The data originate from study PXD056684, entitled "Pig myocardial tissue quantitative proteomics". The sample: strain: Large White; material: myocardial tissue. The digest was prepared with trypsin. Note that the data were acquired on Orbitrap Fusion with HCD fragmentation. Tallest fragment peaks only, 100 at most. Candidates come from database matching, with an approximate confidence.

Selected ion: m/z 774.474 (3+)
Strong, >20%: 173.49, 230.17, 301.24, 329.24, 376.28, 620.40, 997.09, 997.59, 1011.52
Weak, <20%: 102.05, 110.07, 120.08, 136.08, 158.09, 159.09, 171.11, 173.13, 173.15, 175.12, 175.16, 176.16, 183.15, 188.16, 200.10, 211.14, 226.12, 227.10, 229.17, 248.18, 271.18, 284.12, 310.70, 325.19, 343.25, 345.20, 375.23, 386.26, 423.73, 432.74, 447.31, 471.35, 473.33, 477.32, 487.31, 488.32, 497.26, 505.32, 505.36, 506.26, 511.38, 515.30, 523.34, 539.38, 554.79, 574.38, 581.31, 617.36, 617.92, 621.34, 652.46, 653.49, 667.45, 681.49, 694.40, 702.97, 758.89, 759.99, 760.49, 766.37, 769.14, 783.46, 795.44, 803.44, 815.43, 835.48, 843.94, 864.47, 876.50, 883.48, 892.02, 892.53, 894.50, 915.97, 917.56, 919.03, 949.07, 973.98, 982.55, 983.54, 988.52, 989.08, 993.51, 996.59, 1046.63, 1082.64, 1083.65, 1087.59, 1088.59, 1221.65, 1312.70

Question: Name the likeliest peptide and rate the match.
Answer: [TMT6plex]-VPIIK[TMT6plex]PQVANWELSIR - confident, 99%

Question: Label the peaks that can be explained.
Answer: 230.17: whole tag | 329.24: b1 | 997.59: y15++ 13C | 301.24: a1 | 997.09: y15++ | 175.12: y1 | 1312.70: y11 | 681.49: int. PIIK[TMT6plex] | 505.36: b5++ | 488.32: y4 | 892.53: y13++ 13C | 835.48: y12++ | 892.02: y13++ | 988.52: y8 | 760.49: b10++ 13C | 539.38: b3 | 759.99: b10++ | 159.09: imm(W) | 617.92: b7++ | 917.56: b12++ | 271.18: y2-NH3 | 652.46: b4 | 102.05: imm(E) | 803.44: y6 | 667.45: b8++ | 325.19: int. PQV | 617.36: y5 | 702.97: b9++ | 375.23: y3 | 1087.59: y9 | 158.09: y1-NH3 | 511.38: a3

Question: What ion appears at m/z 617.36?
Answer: For m/z 617.36, the assignment is y5: the last 5 residues (ELSIR), charge 1+.

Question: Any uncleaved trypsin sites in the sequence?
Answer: There are none.

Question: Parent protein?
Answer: Propionyl-CoA carboxylase alpha chain, mitochondrial (PCCA, P0DTA4), residues 551 to 566; number of other genes with the same peptide: 27.